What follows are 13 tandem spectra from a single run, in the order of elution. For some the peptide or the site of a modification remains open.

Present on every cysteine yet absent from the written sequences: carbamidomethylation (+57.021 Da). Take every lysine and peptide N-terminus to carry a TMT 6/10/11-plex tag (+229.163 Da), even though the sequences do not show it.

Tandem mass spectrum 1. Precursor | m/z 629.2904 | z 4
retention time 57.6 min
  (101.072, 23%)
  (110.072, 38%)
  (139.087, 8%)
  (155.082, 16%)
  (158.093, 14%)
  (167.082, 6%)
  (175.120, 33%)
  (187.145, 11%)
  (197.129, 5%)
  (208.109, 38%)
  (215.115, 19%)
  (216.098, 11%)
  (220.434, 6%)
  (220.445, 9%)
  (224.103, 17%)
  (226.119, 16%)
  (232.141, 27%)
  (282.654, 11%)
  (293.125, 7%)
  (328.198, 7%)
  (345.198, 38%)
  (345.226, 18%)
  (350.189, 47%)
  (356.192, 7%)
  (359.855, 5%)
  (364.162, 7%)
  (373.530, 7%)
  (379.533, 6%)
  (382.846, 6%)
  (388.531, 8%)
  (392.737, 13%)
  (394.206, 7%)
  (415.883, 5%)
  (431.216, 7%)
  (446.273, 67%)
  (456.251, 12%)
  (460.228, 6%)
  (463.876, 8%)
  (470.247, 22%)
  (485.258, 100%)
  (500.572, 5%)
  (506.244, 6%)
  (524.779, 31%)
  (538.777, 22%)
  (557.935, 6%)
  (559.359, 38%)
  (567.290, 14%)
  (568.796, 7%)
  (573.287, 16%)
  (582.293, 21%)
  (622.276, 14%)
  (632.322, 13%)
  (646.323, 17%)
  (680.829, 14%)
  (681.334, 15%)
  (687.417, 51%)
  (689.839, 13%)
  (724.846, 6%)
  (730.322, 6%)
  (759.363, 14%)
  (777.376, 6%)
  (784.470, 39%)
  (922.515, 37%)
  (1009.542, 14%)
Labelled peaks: 175.120 y1, 232.141 y2, 345.226 y3, 446.273 y4, 559.359 y5, 687.417 y7, 784.470 y8, 392.737 y8^2, 345.198 b1, 463.876 b11^3, 158.093 y1-NH3, 215.115 y2-NH3, 328.198 y3-NH3, 485.258 b3-H3PO4, 470.247 b8-H3PO4^2, 538.777 b9-H3PO4^2, 582.293 b10-H3PO4^2, 622.276 b10-H2O^2, 646.323 b11-H3PO4^2, 689.839 b12-H3PO4^2, 155.082 internal PG, 216.098 internal SQ, 226.119 internal PGA, 101.072 Imm-Q, 110.072 Imm-H
Peptide candidates: {"DAS(+79.97)PGRGSHSQSSS(+79.97)PGALTLGR": "probable", "DAS(+79.97)PGRGSHSQSS(+79.97)SPGALTLGR": "unlikely"}
The doubt is over which residue is modified.
PTMs: phosphorylation on S3 and phosphorylation on S14; From protein: Synapsin-1 (Syn1, O88935); Location: 425-446; Order not fixed by the main ion series: A2-Q11, S12-S14, G16-A17

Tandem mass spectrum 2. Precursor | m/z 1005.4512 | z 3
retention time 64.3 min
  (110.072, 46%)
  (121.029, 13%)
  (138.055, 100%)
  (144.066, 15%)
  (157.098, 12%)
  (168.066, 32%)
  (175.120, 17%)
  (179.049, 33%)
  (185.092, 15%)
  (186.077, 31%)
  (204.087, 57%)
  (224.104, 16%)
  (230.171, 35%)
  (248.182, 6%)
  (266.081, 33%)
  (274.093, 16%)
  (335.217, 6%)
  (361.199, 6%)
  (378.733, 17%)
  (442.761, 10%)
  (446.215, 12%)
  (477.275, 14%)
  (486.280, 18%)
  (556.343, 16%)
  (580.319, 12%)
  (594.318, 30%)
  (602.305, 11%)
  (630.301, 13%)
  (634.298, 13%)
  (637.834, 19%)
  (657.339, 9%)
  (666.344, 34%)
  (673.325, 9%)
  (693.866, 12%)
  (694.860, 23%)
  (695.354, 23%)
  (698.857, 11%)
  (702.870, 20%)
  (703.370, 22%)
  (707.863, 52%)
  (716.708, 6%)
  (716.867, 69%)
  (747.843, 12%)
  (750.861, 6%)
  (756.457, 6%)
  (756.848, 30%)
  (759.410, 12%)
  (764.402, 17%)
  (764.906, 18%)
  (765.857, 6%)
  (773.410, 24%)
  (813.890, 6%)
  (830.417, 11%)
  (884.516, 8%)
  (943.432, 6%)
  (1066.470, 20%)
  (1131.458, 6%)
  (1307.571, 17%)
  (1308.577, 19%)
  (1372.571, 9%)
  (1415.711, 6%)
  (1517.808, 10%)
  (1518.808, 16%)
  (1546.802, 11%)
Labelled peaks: 179.049 y1, 266.081 y2, 765.857 b12^2, 1066.470 y10-CH4SO, 1307.571 y13-CH4SO, 556.343 b3-H3PO4, 335.217 b4-H3PO4^2, 756.457 b5-H3PO4, 378.733 b5-H3PO4^2, 884.516 b6-H3PO4, 442.761 b6-H3PO4^2, 486.280 b7-H3PO4^2, 594.318 b9-H3PO4^2, 634.298 b9-H2O^2, 637.834 b10-H3PO4^2, 666.344 b11-H3PO4^2, 716.867 b12-H3PO4^2, 756.848 b12-H2O^2, 773.410 b13-H3PO4^2, 813.890 b13-NH3^2, 110.072 Imm-H, 230.171 whole tag, 1308.577 y13-CH4SO iso1
Peptide candidates: {"S(+79.97)RTLSQSSESGTLPSGPPGHTM(+15.99)EVSC": "likely", "SRT(+79.97)LSQSSESGTLPSGPPGHTM(+15.99)EVSC": "unlikely"}
The doubt is over which residue is modified.
From protein: Protein NDRG2 (Ndrg2, Q9QYG0); Location: 346-371

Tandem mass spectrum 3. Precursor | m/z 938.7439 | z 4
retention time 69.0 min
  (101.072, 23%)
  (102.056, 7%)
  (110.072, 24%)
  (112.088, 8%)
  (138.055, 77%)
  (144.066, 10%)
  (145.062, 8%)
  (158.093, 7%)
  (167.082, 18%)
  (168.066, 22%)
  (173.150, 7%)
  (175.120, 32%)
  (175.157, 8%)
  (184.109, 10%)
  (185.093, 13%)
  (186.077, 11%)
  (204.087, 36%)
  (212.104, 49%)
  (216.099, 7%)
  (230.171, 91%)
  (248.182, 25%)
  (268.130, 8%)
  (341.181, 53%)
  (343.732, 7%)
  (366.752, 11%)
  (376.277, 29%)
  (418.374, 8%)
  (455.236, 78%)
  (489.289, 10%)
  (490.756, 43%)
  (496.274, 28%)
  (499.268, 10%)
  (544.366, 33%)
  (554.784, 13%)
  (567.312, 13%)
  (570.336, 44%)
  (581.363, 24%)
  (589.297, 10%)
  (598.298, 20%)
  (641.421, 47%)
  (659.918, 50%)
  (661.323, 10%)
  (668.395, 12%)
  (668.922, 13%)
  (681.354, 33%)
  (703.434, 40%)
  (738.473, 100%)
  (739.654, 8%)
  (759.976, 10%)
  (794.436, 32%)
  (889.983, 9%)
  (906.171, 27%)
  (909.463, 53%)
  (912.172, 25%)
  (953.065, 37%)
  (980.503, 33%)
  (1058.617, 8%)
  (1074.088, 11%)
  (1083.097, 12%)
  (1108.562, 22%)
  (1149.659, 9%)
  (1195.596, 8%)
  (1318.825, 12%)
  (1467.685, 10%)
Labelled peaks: 376.277 y1, 544.366 y3, 641.421 y4, 738.473 y5, 496.274 b2, 567.312 b3, 681.354 b4, 341.181 b4^2, 794.436 b5, 909.463 b6, 455.236 b6^2, 980.503 b7, 490.756 b7^2, 1108.562 b8, 554.784 b8^2, 1195.596 b9, 598.298 b9^2, 1318.825 y9-H3PO4, 659.918 y9-H3PO4^2, 703.434 y10-H3PO4^2, 759.976 y11-H3PO4^2, 953.065 y15-H3PO4^2, 1058.617 y17-H3PO4^2, 589.297 b9-H2O^2, 661.323 b11-H2O^2, 145.062 internal SG, 167.082 internal PS-H2O, 184.109 internal PN-CO, 185.093 internal PS, 212.104 internal PN, 216.099 internal QS, 101.072 Imm-Q, 102.056 Imm-E, 110.072 Imm-H, 230.171 whole tag
Peptide candidates: {"EHANIDAQSGSQAPNPSTTISPGKS(+79.97)PPPAK": "probable", "EHANIDAQSGSQAPNPSTTIS(+79.97)PGKSPPPAK": "unlikely"}
The doubt is over which residue is modified.
PTMs: phosphorylation on S25; From protein: NAD-dependent protein deacetylase sirtuin-2 (Sirt2, Q8VDQ8); Location: 348-377; Order not fixed by the main ion series: E1-H2, G10-S25, P28-A29

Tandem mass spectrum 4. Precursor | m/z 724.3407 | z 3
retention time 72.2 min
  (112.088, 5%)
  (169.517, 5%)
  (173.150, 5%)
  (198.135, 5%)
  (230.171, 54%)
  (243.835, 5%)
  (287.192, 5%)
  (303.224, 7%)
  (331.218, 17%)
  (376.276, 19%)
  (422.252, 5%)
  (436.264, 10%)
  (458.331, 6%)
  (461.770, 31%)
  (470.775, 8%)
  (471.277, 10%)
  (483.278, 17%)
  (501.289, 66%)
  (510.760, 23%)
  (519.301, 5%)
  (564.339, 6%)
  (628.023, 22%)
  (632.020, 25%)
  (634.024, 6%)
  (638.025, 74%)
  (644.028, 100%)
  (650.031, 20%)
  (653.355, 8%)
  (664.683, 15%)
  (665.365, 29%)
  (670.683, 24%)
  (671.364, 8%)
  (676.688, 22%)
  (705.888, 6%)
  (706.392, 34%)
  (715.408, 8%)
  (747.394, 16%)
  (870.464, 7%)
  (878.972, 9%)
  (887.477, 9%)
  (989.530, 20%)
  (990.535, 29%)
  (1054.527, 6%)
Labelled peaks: 376.276 y1, 331.218 b1, 519.301 b3, 436.264 b6^2, 501.289 b3-H2O, 470.775 b7-H3PO4^2, 510.760 b7-H2O^2, 303.224 a1, 112.088 Imm-R-NH3, 230.171 whole tag
Peptide candidates: {"TSTPVRS(+79.97)PGGS(+79.97)TMM(+15.99)K": "unlikely", "TSTPVRS(+79.97)PGGS(+79.97)TM(+15.99)MK": "unlikely", "TSTPVRS(+79.97)PGGST(+79.97)M(+15.99)MK": "unlikely"}
The doubt is over which residue is modified.
From protein: Paralemmin-1 (Palm, Q9Z0P4); Location: 151-165

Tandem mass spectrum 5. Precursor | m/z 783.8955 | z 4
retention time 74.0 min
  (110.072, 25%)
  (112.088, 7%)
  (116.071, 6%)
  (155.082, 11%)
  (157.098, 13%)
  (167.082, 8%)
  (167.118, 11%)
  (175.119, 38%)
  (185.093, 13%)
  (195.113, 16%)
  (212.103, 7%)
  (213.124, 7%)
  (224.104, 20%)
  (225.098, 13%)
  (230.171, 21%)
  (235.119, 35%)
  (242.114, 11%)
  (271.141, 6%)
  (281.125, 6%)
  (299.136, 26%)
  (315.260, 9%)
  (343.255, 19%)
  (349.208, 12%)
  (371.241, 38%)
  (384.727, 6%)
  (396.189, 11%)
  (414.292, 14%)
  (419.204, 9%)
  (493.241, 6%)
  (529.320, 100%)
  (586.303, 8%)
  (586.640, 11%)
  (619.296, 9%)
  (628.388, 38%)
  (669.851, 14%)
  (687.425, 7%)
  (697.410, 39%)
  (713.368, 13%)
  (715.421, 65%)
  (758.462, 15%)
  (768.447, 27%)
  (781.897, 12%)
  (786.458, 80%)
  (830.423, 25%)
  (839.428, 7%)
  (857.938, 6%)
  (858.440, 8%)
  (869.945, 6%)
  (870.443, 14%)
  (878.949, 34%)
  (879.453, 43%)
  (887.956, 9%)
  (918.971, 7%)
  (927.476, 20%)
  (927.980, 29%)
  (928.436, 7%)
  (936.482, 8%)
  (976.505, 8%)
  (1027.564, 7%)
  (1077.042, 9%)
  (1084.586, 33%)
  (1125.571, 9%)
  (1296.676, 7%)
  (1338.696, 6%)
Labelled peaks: 175.119 y1, 371.241 y3, 343.255 b1, 414.292 b2, 529.320 b3, 628.388 b4, 715.421 b5, 786.458 b6, 1027.564 b9, 1084.586 b10, 1338.696 y13-H3PO4, 669.851 y13-H3PO4^2, 713.368 y14-H3PO4^2, 781.897 y15-H3PO4^2, 830.423 y16-H3PO4^2, 878.949 y17-H3PO4^2, 927.476 y18-H3PO4^2, 697.410 b5-H2O, 768.447 b6-H2O, 315.260 a1, 687.425 a5, 758.462 a6, 155.082 internal GP, 157.098 internal PS-CO, 167.082 internal PS-H2O, 167.118 internal PP-CO, 185.093 internal PS, 195.113 internal PP, 212.103 internal GGP, 224.104 internal PSG-H2O, 225.098 internal HS, 235.119 internal PH, 242.114 internal PSG, 299.136 internal PSGG, 396.189 internal PSGGP, 419.204 internal PPHS, 493.241 internal PSGGPP, 110.072 Imm-H, 112.088 Imm-R-NH3, 230.171 whole tag, 879.453 y17-H3PO4^2 iso1, 927.980 y18-H3PO4^2 iso1
Peptide candidates: {"LADVSAPSGGPPPPHSPYSGPPSRGS(+79.97)PVR": "likely", "LADVSAPSGGPPPPHSPYSGPPS(+79.97)RGSPVR": "unlikely", "LADVSAPSGGPPPPHSPYS(+79.97)GPPSRGSPVR": "unlikely"}
The doubt is over which residue is modified.
From protein: SRC kinase signaling inhibitor 1 (Srcin1, Q9QWI6); Location: 544-572

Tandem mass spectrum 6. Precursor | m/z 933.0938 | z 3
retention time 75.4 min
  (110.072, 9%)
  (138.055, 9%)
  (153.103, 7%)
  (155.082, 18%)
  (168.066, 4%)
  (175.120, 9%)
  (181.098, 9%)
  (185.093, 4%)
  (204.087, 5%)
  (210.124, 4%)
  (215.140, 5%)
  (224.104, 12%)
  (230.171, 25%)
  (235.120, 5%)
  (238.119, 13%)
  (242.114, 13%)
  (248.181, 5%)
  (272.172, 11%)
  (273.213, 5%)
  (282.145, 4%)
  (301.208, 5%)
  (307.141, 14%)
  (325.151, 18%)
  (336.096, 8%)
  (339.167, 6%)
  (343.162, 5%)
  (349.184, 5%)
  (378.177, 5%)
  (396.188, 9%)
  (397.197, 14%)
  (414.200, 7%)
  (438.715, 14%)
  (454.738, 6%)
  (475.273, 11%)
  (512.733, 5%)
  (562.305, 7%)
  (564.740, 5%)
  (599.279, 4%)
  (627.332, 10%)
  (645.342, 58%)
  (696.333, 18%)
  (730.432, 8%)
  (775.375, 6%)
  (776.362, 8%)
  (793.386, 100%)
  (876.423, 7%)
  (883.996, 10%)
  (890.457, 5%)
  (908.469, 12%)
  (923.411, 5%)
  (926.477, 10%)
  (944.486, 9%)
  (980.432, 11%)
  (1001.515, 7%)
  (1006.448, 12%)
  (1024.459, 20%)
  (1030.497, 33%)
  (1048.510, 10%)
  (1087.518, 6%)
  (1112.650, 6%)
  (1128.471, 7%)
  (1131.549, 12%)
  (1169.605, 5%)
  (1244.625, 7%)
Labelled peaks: 175.120 y1, 349.184 y3, 599.279 y5, 696.333 y6, 793.386 y7, 397.197 y7^2, 1128.471 y10, 564.740 y10^2, 475.273 b3, 562.305 b4, 775.375 y7-H2O, 776.362 y7-NH3, 876.423 y8-H3PO4, 438.715 y8-H3PO4^2, 1030.497 y10-H3PO4, 1131.549 y11-H3PO4, 1244.625 y12-H3PO4, 645.342 b5-H3PO4, 923.411 b7-H2O, 944.486 b8-H3PO4, 1024.459 b8-H2O, 155.082 internal PG, 185.093 internal PS, 215.140 internal IT, 224.104 internal PGS-H2O, 242.114 internal PGS, 282.145 internal PPS, 336.096 internal PGT(+79.97), 343.162 internal TPGS, 414.200 internal PGSTA, 230.171 whole tag
Peptide candidates: {"SGTST(+79.97)PTTPGSTAITPGT(+79.97)PPSYSSR": "probable"}
PTMs: phosphorylation on T5 and phosphorylation on T18; From protein: Microtubule-associated protein 2 (Map2, P20357); Location: 1592-1616; Order not fixed by the main ion series: S1-T3, T5-T15, P16-T18, S21-Y22

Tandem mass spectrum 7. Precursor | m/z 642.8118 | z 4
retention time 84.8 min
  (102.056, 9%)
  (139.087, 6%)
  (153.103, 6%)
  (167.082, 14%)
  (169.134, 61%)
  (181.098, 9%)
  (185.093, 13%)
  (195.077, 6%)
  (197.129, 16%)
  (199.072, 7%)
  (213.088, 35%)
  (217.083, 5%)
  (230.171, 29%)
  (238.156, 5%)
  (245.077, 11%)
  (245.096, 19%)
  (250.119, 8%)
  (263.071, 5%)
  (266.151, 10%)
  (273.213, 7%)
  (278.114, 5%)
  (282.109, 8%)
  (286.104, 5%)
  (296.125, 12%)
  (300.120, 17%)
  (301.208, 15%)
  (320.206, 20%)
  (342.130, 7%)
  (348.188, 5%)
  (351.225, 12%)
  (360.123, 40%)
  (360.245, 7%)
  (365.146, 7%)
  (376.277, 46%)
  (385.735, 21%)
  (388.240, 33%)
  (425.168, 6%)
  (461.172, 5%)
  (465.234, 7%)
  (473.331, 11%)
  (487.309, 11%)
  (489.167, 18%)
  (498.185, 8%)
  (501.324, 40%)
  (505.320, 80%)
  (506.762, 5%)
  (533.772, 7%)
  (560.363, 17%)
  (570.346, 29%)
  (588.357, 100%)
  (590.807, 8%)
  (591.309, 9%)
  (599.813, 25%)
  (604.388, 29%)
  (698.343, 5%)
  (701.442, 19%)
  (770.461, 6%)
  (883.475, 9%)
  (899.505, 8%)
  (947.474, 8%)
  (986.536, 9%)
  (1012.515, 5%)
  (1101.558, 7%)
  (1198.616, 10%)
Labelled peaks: 376.277 y1, 505.320 y2, 604.388 y3, 701.442 y4, 351.225 y4^2, 698.343 y10^2, 301.208 b1, 388.240 b2, 501.324 b3, 588.357 b4, 947.474 b7, 487.309 y2-H2O, 770.461 y5-H3PO4, 385.735 y5-H3PO4^2, 899.505 y6-H3PO4, 986.536 y7-H3PO4, 1101.558 y8-H3PO4, 1198.616 y9-H3PO4, 599.813 y9-H3PO4^2, 570.346 b4-H2O, 883.475 b7-CH4SO, 1012.515 b8-CH4SO, 273.213 a1, 360.245 a2, 473.331 a3, 560.363 a4, 167.082 internal SP-H2O, 169.134 internal PV-CO, 185.093 internal SP, 197.129 internal PV, 199.072 internal SE-H2O, 213.088 internal PD, 217.083 internal SE, 245.077 internal DE, 245.096 internal PM(+15.99), 263.071 internal M(+15.99)D, 282.109 internal PDS-H2O, 300.120 internal PDS, 342.130 internal DEP, 360.123 internal PM(+15.99)D, 489.167 internal PM(+15.99)DE, 102.056 Imm-E, 230.171 whole tag
Peptide candidates: {"ASLSPM(+15.99)DEPVPDSES(+79.97)PVEK": "confident"}
PTMs: oxidation on M6 and phosphorylation on S15; From protein: Microtubule-associated protein 1B (Map1b, P14873); Location: 1370-1388; Order not fixed by the main ion series: P5-D7, E8-P9, V10-S15

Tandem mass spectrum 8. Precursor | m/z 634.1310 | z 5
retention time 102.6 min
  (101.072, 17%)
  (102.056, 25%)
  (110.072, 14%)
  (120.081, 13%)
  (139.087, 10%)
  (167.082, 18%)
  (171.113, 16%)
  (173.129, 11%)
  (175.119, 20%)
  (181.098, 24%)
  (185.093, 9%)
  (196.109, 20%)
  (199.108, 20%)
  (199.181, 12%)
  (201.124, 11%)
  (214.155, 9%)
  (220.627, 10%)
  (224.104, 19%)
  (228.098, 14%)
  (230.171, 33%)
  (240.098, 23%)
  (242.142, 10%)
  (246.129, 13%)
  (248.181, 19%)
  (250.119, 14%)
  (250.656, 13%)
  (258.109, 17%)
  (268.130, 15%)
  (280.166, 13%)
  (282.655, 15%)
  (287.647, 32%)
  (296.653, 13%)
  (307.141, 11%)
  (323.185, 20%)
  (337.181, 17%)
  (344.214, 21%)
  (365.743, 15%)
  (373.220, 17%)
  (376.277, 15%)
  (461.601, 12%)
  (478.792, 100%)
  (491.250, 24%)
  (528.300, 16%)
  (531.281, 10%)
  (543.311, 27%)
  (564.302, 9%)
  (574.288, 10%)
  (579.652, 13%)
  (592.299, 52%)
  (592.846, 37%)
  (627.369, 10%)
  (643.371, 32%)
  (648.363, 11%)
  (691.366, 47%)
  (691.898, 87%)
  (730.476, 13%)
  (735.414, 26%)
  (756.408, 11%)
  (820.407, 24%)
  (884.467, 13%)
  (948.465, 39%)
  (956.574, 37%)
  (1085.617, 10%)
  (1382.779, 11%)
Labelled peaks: 175.119 y1, 373.220 y3, 730.476 y4, 365.743 y4^2, 956.574 y6, 478.792 y6^2, 1085.617 y7, 543.311 y7^2, 592.846 y8^2, 643.371 y9^2, 1382.779 y10, 691.898 y10^2, 461.601 y10^3, 735.414 y11^2, 344.214 b1, 491.250 b2, 592.299 b3, 691.366 b4, 820.407 b5, 948.465 b6, 528.300 b3-CH4SO, 574.288 b3-H2O, 627.369 b4-CH4SO, 756.408 b5-CH4SO, 884.467 b6-CH4SO, 564.302 a3, 167.082 internal SP-H2O, 171.113 internal PT-CO, 173.129 internal TV-CO, 181.098 internal PT-H2O, 185.093 internal SP, 199.108 internal PT, 201.124 internal TV, 240.098 internal EQ-H2O, 258.109 internal EQ, 101.072 Imm-Q, 102.056 Imm-E, 230.171 whole tag
Peptide candidates: {"NM(+15.99)TVEQLLTGS(+79.97)PTSPTVEPEKPTR": "likely", "NM(+15.99)TVEQLLT(+79.97)GSPTSPTVEPEKPTR": "unlikely", "NM(+15.99)TVEQLLTGSPT(+79.97)SPTVEPEKPTR": "unlikely", "NM(+15.99)TVEQLLTGSPTS(+79.97)PTVEPEKPTR": "unlikely"}
The doubt is over which residue is modified.
From protein: (E3-independent) E2 ubiquitin-conjugating enzyme UBE2O (Ube2o, Q6ZPJ3); Location: 823-846

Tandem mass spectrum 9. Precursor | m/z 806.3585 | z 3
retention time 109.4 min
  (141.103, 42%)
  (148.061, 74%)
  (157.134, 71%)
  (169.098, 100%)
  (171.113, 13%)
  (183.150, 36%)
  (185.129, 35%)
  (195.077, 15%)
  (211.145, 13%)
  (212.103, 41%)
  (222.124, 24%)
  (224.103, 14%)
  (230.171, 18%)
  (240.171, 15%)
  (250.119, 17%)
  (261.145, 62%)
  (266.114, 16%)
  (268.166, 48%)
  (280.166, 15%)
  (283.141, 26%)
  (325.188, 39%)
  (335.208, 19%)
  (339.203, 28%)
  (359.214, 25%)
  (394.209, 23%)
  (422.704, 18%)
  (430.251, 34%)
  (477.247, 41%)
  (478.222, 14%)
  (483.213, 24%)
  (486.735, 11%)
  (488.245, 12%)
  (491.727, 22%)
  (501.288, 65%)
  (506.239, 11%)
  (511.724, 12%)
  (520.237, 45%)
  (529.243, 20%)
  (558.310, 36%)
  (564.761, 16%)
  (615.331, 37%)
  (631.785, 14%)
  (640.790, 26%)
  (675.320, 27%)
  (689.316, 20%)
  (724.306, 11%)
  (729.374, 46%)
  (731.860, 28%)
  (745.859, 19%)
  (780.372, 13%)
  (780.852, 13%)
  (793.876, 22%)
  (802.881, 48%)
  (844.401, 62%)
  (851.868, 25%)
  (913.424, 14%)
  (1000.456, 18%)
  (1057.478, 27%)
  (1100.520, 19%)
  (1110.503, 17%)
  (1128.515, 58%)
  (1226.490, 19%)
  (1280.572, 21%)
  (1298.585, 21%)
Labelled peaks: 148.061 y1, 261.145 y2, 359.214 b1, 430.251 b2, 501.288 b3, 558.310 b4, 615.331 b5, 729.374 b6, 844.401 b7, 1226.490 b11, 913.424 b8-H3PO4, 1000.456 b9-H3PO4, 1057.478 b10-H3PO4, 1128.515 b11-H3PO4, 268.166 internal PAV, 283.141 internal NPA, 325.188 internal PIN, 339.203 internal PAVA, 230.171 whole tag
Peptide candidates: {"EAAGGNDS(+79.97)SGATS(+79.97)PINPAVALE": "possible", "EAAGGNDSS(+79.97)GATS(+79.97)PINPAVALE": "possible"}
The doubt is over which residue is modified.
From protein: Neural cell adhesion molecule L1 (L1cam, P11627); Location: 1239-1260

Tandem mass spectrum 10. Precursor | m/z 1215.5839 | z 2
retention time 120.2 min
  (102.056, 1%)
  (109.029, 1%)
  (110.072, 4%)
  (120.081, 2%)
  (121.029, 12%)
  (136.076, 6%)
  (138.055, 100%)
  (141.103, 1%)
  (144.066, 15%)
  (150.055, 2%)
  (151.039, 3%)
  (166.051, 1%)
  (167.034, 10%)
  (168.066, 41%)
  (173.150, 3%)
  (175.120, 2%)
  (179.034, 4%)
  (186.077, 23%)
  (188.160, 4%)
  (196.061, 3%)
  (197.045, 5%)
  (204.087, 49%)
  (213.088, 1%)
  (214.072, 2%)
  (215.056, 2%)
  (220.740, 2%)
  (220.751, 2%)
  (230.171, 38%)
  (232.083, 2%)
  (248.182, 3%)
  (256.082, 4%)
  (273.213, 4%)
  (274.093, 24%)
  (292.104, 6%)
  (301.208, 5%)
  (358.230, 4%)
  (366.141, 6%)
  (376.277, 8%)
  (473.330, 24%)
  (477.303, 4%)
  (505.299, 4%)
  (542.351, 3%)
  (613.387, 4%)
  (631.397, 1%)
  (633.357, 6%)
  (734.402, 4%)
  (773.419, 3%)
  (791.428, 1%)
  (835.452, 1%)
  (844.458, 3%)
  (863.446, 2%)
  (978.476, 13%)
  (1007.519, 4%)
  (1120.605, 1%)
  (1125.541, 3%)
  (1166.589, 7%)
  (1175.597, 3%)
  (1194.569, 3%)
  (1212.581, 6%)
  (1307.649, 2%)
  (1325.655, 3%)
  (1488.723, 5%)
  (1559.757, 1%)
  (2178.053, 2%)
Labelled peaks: 376.277 y1, 473.330 y2, 301.208 b1, 358.230 b2, 505.299 b3, 633.357 b4, 734.402 b5, 863.446 b6, 978.476 b7, 1125.541 b8, 1212.581 b9, 1325.655 b10, 1488.723 b11, 1559.757 b12, 542.351 y3-H3PO4, 613.387 y4-H3PO4, 773.419 y5-H3PO4, 844.458 y6-H3PO4, 1007.519 y7-H3PO4, 1120.605 y8-H3PO4, 1194.569 b9-H2O, 1307.649 b10-H2O, 273.213 a1, 477.303 a3, 835.452 a6, 1166.589 prec-H3PO4^2, 102.056 Imm-E, 120.081 Imm-F, 136.076 Imm-Y, 230.171 whole tag
Peptide candidates: {"AGFQTEDFSLYACAS(+79.97)PK": "confident"}
PTMs: phosphorylation on S15; From protein: Serine/threonine-protein kinase B-raf (Braf, P28028); Location: 721-737; Order not fixed by the main ion series: C13-S15

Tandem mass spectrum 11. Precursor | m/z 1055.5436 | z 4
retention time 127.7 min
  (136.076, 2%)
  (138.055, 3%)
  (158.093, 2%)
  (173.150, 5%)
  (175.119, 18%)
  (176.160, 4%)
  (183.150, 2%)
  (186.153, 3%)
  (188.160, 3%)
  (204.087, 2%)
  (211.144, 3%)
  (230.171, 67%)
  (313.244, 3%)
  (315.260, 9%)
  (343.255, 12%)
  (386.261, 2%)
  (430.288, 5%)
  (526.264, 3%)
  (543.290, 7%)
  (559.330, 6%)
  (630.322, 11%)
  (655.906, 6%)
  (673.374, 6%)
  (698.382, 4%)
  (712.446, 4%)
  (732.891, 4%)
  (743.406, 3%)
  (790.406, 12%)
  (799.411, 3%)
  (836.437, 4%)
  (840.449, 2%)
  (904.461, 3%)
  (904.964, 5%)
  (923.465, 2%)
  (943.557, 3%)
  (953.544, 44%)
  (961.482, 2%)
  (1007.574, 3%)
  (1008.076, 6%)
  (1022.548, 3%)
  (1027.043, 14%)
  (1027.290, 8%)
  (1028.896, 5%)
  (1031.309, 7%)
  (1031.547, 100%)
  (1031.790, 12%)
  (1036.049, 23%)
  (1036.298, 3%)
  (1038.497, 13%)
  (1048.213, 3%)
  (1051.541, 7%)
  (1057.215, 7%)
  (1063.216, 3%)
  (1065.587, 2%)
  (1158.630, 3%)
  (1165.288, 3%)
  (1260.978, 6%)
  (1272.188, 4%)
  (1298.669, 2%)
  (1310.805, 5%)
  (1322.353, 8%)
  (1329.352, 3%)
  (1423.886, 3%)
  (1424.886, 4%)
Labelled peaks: 175.119 y1, 543.290 y5, 630.322 y6, 743.406 y7, 953.544 y9, 1310.805 y10, 655.906 y10^2, 1423.886 y11, 712.446 y11^2, 1007.574 y17^2, 343.255 b1, 430.288 b2, 559.330 b3, 673.374 b4, 836.437 b5, 923.465 b6, 1038.497 b7, 698.382 b8^2, 158.093 y1-NH3, 526.264 y5-NH3, 732.891 b9-H3PO4^2, 790.406 b10-H3PO4^2, 904.461 b12-H3PO4^2, 961.482 b13-H3PO4^2, 315.260 a1, 136.076 Imm-Y, 230.171 whole tag, 904.964 b12-H3PO4^2 iso1, 1008.076 y17^2 iso1, 1424.886 y11 iso1
Peptide candidates: {"ISENYSDKS(+79.97)DVENADESSSSILKPLISPAAER": "confident"}
PTMs: phosphorylation on S9; From protein: Electrogenic sodium bicarbonate cotransporter 1 (Slc4a4, O88343); Location: 60-91; Order not fixed by the main ion series: S9-D15, E16-I21, P24-L25, P28-E31

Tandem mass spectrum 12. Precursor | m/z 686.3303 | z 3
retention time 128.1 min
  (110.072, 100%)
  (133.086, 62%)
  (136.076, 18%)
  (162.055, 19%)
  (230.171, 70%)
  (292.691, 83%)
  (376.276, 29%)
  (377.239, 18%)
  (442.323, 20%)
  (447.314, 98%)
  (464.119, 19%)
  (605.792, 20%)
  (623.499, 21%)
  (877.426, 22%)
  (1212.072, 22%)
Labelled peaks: 376.276 y1, 447.314 y2, 292.691 y3^2, 377.239 b1, 877.426 b5, 110.072 Imm-H, 136.076 Imm-Y, 230.171 whole tag
Peptide candidates: {"FYYSSGSSS(+79.97)PTHAK": "unlikely", "FYYSSGS(+79.97)SSPTHAK": "unlikely", "FYYSSGSS(+79.97)SPTHAK": "unlikely", "FYYSSGSSSPT(+79.97)HAK": "unlikely"}
The doubt is over which residue is modified.

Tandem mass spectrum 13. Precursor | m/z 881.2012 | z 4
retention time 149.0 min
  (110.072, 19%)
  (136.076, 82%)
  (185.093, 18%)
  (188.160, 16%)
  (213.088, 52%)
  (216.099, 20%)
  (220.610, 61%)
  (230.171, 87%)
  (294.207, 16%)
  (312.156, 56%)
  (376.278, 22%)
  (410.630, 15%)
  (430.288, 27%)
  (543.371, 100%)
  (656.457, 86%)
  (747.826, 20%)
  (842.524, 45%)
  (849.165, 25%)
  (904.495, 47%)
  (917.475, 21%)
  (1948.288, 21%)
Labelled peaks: 376.278 y1, 904.495 y6, 430.288 b2, 543.371 b3, 656.457 b4, 842.524 b6, 185.093 internal PS, 213.088 internal PD, 216.099 internal TN, 312.156 internal PDV, 110.072 Imm-H, 136.076 Imm-Y, 230.171 whole tag
Peptide candidates: {"SLLLADSNGYTNLPDVVQPSHS(+79.97)PTENSK": "unlikely", "SLLLADSNGY(+79.97)TNLPDVVQPSHSPTENSK": "unlikely", "SLLLADSNGYTNLPDVVQPS(+79.97)HSPTENSK": "unlikely"}
The doubt is over which residue is modified.

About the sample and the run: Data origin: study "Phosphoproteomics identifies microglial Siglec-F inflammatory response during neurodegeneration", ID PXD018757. Material from Mus musculus was analysed. Sample conditions: method: TMT labelled, phosphopeptide enrichment, LC-MS/MS. The protease here was trypsin. Acquired with HCD fragmentation.